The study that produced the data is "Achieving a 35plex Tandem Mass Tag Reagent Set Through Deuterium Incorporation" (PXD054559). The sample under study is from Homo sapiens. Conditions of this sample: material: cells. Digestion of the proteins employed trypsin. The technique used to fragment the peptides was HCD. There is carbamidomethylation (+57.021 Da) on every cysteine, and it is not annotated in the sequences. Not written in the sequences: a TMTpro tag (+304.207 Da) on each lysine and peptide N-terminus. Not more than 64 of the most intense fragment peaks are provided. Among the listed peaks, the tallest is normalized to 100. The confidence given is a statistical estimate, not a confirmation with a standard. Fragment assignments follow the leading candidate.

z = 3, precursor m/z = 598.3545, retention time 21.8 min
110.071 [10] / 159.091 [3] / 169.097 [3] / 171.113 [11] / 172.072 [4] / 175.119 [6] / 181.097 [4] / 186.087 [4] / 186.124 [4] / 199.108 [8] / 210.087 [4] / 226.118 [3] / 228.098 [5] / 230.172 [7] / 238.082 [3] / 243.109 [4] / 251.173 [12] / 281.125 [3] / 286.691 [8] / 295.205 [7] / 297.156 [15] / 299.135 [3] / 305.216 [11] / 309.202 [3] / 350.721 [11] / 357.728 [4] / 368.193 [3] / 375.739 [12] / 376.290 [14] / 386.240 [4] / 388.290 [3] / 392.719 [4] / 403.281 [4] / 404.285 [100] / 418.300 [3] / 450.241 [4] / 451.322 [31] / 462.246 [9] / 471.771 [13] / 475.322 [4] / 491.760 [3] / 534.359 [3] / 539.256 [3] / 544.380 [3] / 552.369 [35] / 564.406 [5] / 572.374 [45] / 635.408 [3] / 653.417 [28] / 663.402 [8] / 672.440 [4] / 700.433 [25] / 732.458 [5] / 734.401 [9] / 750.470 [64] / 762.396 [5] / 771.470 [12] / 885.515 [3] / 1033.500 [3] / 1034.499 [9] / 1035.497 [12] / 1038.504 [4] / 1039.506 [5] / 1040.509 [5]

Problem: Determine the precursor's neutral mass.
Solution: First m/z − 1.00728, then × 3: 1792.042 Da.

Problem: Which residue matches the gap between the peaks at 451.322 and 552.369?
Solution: Between the peaks lies a gap of 101.047, matching threonine (T), for which the residue mass is 101.048.

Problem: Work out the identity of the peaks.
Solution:
451.322	y1
552.369	y2
653.417	y3
750.470	y4
375.739	y4++
404.285	b1
572.374	b3
700.433	b4
771.470	b5
885.515	b6
534.359	y2-H2O
635.408	y3-H2O
732.458	y4-H2O
376.290	a1
544.380	a3
672.440	a4
169.097	int(PA)
171.113	int(TP-CO)
172.072	int(NG)
181.097	int(TP-H2O)
186.087	int(AN)
199.108	int(TP)
243.109	int(ANG)
297.156	int(PAQ)
368.193	int(PAQA)
539.256	int(PAQANG)
305.216	intact tag

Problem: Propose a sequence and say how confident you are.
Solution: VPAQANGTPTTK, 99%

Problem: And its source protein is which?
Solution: Myb-binding protein 1A (MYBBP1A, Q9BQG0), residues 1220 to 1231.